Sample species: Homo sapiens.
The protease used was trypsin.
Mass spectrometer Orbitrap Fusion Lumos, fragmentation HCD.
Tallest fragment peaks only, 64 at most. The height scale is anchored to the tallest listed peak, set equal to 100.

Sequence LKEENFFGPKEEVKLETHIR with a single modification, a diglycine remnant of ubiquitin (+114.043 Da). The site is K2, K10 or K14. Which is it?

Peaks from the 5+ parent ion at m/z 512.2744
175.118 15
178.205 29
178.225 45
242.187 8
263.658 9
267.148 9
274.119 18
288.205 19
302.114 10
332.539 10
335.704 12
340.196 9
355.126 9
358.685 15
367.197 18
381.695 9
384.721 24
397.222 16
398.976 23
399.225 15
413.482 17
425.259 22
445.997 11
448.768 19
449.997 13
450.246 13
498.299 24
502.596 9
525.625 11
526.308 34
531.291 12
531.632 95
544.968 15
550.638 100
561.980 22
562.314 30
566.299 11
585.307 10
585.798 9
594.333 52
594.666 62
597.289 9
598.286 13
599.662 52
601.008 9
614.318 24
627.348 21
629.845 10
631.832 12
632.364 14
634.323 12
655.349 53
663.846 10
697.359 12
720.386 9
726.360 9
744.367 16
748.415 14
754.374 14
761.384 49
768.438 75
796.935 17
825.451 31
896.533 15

The modification sits at K10, so the peptide is LKEENFFGPK(+114.04)EEVKLETHIR. Placement on K10 fits y7 2+ at 448.768, y8 2+ at 498.299 and y10 2+ at 627.348; placement on K14 does not. Judged by y12 3+ at 531.632, y13 3+ at 550.638 and y14 3+ at 599.662, the fit is to K10 and not to K2.

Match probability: 0.99
Peak identities: 175.118 -> y1; 242.187 -> b2; 263.658 -> y4 2+; 288.205 -> y2; 332.539 -> y8 3+; 340.196 -> int(PK(+114.04)); 384.721 -> y6 2+; 397.222 -> int(GPK(+114.04)); 425.259 -> y3; 448.768 -> y7 2+; 498.299 -> y8 2+; 526.308 -> y4; 531.632 -> y12 3+; 550.638 -> y13 3+; 597.289 -> b5-NH3; 598.286 -> int(PK(+114.04)EE); 599.662 -> y14 3+; 614.318 -> b5; 627.348 -> y10 2+; 655.349 -> y5; 744.367 -> b6-NH3; 748.415 -> y11 2+; 761.384 -> b6; 768.438 -> y6; 796.935 -> y12 2+; 825.451 -> y13 2+; 896.533 -> y7